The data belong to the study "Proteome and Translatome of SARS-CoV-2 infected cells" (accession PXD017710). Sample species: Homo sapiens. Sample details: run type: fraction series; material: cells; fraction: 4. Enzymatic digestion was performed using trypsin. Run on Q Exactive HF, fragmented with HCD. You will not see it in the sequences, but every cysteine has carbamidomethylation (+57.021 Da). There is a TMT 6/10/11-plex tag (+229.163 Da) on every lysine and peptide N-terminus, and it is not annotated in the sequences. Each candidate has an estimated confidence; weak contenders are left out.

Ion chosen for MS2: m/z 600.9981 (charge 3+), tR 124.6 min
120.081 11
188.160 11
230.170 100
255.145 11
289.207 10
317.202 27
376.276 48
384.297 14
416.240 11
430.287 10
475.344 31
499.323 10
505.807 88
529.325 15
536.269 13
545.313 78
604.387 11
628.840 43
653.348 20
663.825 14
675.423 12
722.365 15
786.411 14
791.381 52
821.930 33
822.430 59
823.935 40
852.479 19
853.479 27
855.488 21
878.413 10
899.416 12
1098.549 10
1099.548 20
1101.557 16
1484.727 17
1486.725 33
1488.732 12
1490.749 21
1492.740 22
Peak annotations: none
Interpretation: no confident match
Neutral mass: 1799.972 Da